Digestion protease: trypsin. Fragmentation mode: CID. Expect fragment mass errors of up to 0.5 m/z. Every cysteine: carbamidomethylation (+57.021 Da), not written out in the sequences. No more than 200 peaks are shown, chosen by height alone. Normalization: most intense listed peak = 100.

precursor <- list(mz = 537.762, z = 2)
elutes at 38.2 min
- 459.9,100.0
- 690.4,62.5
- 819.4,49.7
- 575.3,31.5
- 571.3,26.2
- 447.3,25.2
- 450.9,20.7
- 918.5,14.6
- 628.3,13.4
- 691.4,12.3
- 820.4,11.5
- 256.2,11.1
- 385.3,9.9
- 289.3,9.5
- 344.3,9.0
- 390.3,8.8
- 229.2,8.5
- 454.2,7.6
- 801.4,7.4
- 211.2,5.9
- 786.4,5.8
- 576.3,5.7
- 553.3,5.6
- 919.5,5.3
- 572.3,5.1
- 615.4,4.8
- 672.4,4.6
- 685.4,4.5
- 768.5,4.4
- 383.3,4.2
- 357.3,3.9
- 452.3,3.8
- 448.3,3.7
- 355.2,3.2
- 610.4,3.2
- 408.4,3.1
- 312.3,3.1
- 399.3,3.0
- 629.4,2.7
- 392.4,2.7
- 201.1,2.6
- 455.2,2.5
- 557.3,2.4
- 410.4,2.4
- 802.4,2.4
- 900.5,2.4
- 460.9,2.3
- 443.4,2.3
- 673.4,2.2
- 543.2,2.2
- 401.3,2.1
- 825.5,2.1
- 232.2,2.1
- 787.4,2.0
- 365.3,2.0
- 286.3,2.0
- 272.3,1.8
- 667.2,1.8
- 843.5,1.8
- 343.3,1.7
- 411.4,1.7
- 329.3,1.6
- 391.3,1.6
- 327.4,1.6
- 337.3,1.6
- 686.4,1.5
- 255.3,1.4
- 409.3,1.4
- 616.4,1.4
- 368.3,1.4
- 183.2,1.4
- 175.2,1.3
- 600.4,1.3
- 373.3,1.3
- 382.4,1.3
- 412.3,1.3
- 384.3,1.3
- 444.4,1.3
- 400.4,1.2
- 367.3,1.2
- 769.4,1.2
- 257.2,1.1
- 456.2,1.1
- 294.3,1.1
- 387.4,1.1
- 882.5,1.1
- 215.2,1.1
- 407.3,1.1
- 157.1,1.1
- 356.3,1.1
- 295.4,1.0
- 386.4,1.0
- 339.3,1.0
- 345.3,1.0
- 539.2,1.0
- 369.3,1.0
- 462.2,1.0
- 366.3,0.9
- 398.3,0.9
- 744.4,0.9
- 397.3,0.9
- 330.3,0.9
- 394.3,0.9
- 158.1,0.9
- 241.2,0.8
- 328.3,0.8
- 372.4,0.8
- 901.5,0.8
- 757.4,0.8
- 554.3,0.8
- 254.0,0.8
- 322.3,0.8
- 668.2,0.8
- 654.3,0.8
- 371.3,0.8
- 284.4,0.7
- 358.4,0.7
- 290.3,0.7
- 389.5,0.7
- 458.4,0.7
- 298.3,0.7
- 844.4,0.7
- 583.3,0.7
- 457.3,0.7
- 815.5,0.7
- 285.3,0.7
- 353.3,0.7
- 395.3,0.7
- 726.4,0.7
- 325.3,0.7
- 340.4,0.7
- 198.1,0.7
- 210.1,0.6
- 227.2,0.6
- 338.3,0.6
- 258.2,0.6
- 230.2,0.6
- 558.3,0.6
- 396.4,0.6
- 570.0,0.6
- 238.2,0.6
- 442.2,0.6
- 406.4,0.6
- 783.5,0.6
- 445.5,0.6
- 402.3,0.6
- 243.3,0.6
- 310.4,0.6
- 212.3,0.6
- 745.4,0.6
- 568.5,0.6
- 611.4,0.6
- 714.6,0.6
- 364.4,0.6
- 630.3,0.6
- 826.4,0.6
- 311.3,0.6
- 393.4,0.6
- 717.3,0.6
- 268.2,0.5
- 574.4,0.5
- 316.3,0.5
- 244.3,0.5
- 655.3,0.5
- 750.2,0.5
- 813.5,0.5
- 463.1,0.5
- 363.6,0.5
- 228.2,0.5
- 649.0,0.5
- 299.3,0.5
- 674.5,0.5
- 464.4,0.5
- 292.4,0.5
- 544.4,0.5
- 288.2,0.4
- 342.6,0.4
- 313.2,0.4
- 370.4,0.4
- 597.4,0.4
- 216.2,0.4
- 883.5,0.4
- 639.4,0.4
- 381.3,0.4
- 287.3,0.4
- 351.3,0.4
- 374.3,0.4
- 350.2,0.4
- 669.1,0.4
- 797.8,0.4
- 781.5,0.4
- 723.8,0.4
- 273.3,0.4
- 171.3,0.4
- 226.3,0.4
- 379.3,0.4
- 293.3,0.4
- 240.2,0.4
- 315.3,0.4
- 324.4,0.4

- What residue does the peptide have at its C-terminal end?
  Arginine, i.e. R.

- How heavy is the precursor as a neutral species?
  Result 1073.509 Da; calc: (m/z − 1.00728) × 2.

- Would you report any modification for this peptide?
  No, nothing to report.

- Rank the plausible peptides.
  GVVEDAGGTGGR, probability 0.99

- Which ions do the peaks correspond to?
  232.2 y2; 289.3 y3; 390.3 y4; 447.3 y5; 575.3 y7; 690.4 y8; 819.4 y9; 410.4 y9++; 918.5 y10; 459.9 y10++; 256.2 b3; 385.3 b4; 571.3 b6; 628.3 b7; 685.4 b8; 786.4 b9; 557.3 y7-H2O; 672.4 y8-H2O; 801.4 y9-H2O; 450.9 y10-H2O++; 553.3 b6-H2O; 610.4 b7-H2O; 768.5 b9-H2O; 825.5 b10-H2O; 357.3 a4; 386.4 b4 M+1; 391.3 y4 M+1; 448.3 y5 M+1; 554.3 b6-H2O M+1; 558.3 y7-H2O M+1; 572.3 b6 M+1; 576.3 y7 M+1; 611.4 b7-H2O M+1; 629.4 b7 M+1; 686.4 b8 M+1; 691.4 y8 M+1; 769.4 b9-H2O M+1; 787.4 b9 M+1; 820.4 y9 M+1; 826.4 b10-H2O M+1; 919.5 y10 M+1